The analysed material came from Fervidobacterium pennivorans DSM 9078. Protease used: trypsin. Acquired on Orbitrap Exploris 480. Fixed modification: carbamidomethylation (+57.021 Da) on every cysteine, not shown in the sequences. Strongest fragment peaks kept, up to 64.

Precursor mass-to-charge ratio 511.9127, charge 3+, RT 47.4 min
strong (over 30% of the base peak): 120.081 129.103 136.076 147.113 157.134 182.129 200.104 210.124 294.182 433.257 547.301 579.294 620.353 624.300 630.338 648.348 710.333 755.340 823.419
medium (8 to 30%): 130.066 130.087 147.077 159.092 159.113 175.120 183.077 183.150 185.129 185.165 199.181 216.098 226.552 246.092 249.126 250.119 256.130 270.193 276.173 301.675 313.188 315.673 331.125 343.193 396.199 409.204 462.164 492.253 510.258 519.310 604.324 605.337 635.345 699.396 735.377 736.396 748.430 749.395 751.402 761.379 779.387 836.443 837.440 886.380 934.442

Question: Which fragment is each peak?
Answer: {"147.113": "y1 +K", "294.182": "y2 +F", "409.204": "y3 +D", "510.258": "y4 +T", "624.300": "y5 +N", "755.340": "y6 +M", "886.380": "y7 +M", "270.193": "b2 +RL", "433.257": "b3 +Y", "547.301": "b4 +N", "648.348": "b5 +T", "779.387": "b6 +M", "129.103": "y1-18", "130.087": "y1-17", "276.173": "y2-18", "630.338": "b5-18", "315.673": "b5-18^2", "761.379": "b6-18", "620.353": "a5", "216.098": "int(NT)", "246.092": "int(MN)", "331.125": "int(NTD)", "462.164": "int(MNTD)", "120.081": "imm F", "136.076": "imm Y"}

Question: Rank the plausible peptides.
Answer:
* RLYNTMMNTDFK	99%
Probably co-isolated: AQLMSVMSR (2+), giving y1 175.120, b2 200.104, b3 313.188, y5 579.294, y6 710.333, y7 823.419